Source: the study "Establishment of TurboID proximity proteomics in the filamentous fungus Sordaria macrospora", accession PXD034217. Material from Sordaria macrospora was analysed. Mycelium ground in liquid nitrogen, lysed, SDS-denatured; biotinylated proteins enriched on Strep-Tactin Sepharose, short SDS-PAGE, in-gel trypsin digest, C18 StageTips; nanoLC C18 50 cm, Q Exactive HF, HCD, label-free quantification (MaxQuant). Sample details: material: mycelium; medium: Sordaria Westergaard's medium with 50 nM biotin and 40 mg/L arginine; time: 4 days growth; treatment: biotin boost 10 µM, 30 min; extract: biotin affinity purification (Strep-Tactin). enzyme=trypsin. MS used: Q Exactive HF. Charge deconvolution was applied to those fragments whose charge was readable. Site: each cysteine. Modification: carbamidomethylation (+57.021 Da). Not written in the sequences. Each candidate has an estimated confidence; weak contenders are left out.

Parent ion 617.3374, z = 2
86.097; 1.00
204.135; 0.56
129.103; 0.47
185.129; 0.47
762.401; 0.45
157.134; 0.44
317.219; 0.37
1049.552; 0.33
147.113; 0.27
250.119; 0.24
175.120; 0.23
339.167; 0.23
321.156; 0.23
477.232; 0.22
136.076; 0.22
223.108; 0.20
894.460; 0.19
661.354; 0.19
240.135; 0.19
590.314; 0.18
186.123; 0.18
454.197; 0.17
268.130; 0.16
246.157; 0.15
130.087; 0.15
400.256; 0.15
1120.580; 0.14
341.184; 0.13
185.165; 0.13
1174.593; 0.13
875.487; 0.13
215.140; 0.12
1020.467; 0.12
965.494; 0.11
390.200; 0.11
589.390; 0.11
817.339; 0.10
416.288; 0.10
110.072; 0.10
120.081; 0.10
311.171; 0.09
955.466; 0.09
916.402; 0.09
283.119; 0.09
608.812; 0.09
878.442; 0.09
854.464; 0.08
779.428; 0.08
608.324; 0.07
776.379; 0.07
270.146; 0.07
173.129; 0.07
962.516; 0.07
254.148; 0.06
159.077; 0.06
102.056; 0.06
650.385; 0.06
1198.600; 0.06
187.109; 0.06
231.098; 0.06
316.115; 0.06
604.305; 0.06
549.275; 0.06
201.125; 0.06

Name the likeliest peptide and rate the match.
{"IASSLTALSNEK": "99%"}

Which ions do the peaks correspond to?
* 86.10 = Imm-L/I
* 129.10 = y(1)-H2O
* 185.13 = b(2)
* 762.40 = y(7)
* 157.13 = a(2)
* 1049.55 = y(10)
* 147.11 = y(1)
* 477.23 = y(4)
* 661.35 = y(6)
* 590.31 = y(5)
* 130.09 = y(1)-NH3
* 1120.58 = y(11)
* 341.18 = b(4)-H2O
* 875.49 = y(8)
* 215.14 = internal LT
* 390.20 = y(3)
* 173.13 = internal SL-CO
* 962.52 = y(9)
* 254.15 = b(3)-H2O
* 159.08 = internal AS
* 102.06 = Imm-E
* 201.13 = internal SL